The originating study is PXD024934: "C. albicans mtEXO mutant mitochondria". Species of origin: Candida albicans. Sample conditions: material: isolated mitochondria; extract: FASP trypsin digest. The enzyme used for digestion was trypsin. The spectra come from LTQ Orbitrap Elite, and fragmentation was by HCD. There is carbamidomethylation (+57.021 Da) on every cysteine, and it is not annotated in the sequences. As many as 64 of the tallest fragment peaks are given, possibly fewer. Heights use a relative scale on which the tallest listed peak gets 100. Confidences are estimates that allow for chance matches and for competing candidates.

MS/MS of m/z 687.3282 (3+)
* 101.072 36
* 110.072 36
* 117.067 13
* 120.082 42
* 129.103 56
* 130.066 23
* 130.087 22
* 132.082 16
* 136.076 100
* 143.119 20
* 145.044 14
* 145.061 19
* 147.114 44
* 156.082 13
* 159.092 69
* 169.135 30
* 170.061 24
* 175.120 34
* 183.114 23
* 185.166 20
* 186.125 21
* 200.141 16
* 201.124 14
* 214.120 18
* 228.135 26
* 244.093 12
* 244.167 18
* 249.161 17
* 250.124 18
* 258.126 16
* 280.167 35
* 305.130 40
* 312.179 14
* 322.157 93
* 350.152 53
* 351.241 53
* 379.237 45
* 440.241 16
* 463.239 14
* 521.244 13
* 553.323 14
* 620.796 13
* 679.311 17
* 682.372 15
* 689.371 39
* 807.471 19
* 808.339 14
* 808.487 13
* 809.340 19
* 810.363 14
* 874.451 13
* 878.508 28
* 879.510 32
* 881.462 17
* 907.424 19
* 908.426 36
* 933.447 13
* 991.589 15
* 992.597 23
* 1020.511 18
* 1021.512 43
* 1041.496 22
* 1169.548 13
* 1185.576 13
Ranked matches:
1) GSGDYLNLAQCAQEIQHR - 99%
Modifications: only the fixed ones | Molecular formula: C85H134N28O30S | Error: +4.2 ppm | Taxon: Candida albicans | Precursor neutral mass: 2058.963 Da | Stretches of unproven order: G1-S2, G3-L8, A12-Q13
Assigned peaks:
* 101.072 36 "imm(Q)"
* 110.072 36 "imm(H)"
* 117.067 13 "a2"
* 120.082 42 "n/a"
* 129.103 56 "n/a"
* 130.066 23 "n/a"
* 130.087 22 "n/a"
* 132.082 16 "n/a"
* 136.076 100 "imm(Y)"
* 143.119 20 "n/a"
* 145.044 14 "n/a"
* 145.061 19 "b2"
* 147.114 44 "n/a"
* 156.082 13 "n/a"
* 159.092 69 "n/a"
* 169.135 30 "n/a"
* 170.061 24 "n/a"
* 175.120 34 "y1"
* 183.114 23 "n/a"
* 185.166 20 "n/a"
* 186.125 21 "n/a"
* 200.141 16 "n/a"
* 201.124 14 "n/a"
* 214.120 18 "n/a"
* 228.135 26 "n/a"
* 244.093 12 "n/a"
* 244.167 18 "n/a"
* 249.161 17 "n/a"
* 250.124 18 "n/a"
* 258.126 16 "n/a"
* 280.167 35 "n/a"
* 305.130 40 "n/a"
* 312.179 14 "y2"
* 322.157 93 "n/a"
* 350.152 53 "n/a"
* 351.241 53 "n/a"
* 379.237 45 "n/a"
* 440.241 16 "y3"
* 463.239 14 "n/a"
* 521.244 13 "y8²⁺"
* 553.323 14 "y4"
* 620.796 13 "y10²⁺"
* 679.311 17 "n/a"
* 682.372 15 "y5"
* 689.371 39 "n/a"
* 807.471 19 "n/a"
* 808.339 14 "n/a"
* 808.487 13 "n/a"
* 809.340 19 "n/a"
* 810.363 14 "n/a"
* 874.451 13 "n/a"
* 878.508 28 "n/a"
* 879.510 32 "n/a"
* 881.462 17 "y7"
* 907.424 19 "n/a"
* 908.426 36 "n/a"
* 933.447 13 "n/a"
* 991.589 15 "n/a"
* 992.597 23 "n/a"
* 1020.511 18 "n/a"
* 1021.512 43 "n/a"
* 1041.496 22 "y8"
* 1169.548 13 "y9"
* 1185.576 13 "n/a"